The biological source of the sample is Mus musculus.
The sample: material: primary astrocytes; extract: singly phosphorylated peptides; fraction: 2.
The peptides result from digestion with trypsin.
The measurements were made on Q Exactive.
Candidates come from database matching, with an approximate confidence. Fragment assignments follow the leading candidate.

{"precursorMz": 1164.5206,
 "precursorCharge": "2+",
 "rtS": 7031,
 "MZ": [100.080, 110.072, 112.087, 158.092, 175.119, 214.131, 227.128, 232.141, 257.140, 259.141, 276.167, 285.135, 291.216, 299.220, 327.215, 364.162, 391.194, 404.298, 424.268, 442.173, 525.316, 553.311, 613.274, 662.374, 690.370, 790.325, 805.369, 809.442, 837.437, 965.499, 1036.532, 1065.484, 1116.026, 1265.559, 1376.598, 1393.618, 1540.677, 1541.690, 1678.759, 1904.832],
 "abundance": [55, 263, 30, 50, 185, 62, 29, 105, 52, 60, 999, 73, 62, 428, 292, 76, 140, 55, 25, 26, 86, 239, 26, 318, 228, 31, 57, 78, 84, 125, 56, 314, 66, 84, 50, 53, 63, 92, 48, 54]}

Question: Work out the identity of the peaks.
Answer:
m/z 175.119: y1 +R
m/z 276.167: y2 +T
m/z 391.194: y3 +D
m/z 805.369: y7
m/z 1065.484: y9 +PY
m/z 1265.559: y11 +AE
m/z 1393.618: y12 +Q
m/z 158.092: y1-NH3
m/z 259.141: y2-NH3
m/z 1376.598: y12-NH3
m/z 327.215: b2-H3PO4
m/z 424.268: b3-H3PO4
m/z 553.311: b4-H3PO4
m/z 690.370: b5-H3PO4
m/z 837.437: b6-H3PO4
m/z 965.499: b7-H3PO4
m/z 1036.532: b8-H3PO4
m/z 257.140: int. HF-CO
m/z 285.135: int. HF
m/z 364.162: int. PEH
m/z 110.072: Imm-H
m/z 112.087: Imm-R-NH3

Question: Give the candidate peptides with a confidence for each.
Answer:
#1 [iTRAQ4plex]-S[Phospho]LPEHFQAEPYGLEDDTR	0.99

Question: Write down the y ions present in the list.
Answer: y1, y2, y3, y7, y9, y11 and y12.

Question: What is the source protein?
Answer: Splicing regulator ARVCF (Arvcf, P98203), residues 251 to 268.

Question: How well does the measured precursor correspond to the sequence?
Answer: Calculated m/z 1164.5187 implies an error of +1.6 ppm.